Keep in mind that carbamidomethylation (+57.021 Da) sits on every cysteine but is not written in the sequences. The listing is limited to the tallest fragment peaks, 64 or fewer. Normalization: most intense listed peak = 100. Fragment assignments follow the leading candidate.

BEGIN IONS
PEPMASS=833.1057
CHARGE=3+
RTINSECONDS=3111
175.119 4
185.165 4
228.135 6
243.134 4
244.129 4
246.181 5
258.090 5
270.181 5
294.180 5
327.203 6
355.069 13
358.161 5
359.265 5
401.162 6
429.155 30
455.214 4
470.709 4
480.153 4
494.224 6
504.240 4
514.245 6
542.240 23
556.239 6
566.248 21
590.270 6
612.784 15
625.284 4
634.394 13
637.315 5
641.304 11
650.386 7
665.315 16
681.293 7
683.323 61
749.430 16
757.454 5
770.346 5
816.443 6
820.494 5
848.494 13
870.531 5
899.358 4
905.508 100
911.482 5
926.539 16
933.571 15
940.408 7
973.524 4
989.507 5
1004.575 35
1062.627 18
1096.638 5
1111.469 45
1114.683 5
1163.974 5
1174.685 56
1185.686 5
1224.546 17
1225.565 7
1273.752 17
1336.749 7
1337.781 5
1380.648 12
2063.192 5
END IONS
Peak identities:
ion	m/z
y2 +VK	246.181
y3 +L	359.265
y5 +QF	634.394
y7 +VD	848.494
y8 +G	905.508
y9 +V	1004.575
y11 +GL	1174.685
y12 +V	1273.752
b6	683.323
b8 +PC	940.408
b10 +GN	1111.469
b11 +I	1224.546
b13 +VG	1380.648
b5-H2O	566.248
b6-H2O	665.315
internal NI	228.135
internal IE	243.134
internal PC	258.090
internal IVG	270.181
internal NIV	327.203
internal IED	358.161
internal PCGN	429.155
internal PIED	455.214
internal PCGNI	542.240
internal PCGNIV	641.304
Proposed sequence: EPIEDVPCGNIVGLVGVDQFLVK (confidence 95%)
Molecular formula: C112H181N27O35S
Mass error: +0.7 ppm
Share of listed intensity explained: 67%
Cleavages seen: 12 of 22
Precursor neutral mass: 2496.295 Da
Stretches of unproven order: E1-V6, P7-C8, G9-N10, V17-D18, Q19-F20, V22-K23

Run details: The analysed material came from Homo sapiens. Experimental condition: run type: fraction series; strain: Hep3B; material: cells; health: hepatocellular carcinoma; method: Q Exactive, data-dependent LC-MS/MS; fraction: fraction 11. How were the ions fragmented? By HCD.